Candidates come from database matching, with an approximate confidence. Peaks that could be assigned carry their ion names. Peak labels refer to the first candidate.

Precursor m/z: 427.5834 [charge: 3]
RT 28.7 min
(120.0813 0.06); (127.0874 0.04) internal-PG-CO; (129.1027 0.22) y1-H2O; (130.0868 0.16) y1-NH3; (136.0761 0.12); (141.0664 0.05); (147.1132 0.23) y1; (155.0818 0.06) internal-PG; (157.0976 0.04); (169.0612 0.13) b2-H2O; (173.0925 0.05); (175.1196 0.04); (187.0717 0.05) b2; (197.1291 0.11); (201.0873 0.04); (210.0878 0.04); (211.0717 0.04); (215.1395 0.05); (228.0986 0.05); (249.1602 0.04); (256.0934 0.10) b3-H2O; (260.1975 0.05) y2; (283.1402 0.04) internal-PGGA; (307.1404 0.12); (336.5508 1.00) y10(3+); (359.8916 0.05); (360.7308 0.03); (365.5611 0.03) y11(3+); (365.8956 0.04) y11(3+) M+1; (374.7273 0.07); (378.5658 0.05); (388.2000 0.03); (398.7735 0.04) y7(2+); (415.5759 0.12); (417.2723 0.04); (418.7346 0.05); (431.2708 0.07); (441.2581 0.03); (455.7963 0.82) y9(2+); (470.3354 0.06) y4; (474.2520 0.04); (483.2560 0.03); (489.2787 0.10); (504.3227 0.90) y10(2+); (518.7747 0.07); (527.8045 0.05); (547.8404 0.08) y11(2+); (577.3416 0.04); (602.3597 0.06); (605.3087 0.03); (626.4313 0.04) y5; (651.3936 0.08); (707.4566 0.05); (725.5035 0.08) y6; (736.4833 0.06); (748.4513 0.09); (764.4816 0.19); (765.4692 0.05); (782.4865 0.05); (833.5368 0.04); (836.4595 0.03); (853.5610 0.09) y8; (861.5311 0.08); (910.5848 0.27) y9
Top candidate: EGSPGGAVRPLLK, 0.99
Theoretical neutral mass: 1279.7248 Da
Precursor mass error: +2.8 ppm
Matched intensity: 64%
Protein: Cullin-9 (CUL9, Q8IWT3)
Residues: 974-986
Species: Homo sapiens
Measured neutral mass: 1279.728 Da
Order taken from the database: E1-G2, P10-L11

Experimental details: This one is from Homo sapiens. Peptides were generated by digestion with trypsin. Fragmentation mode: HCD.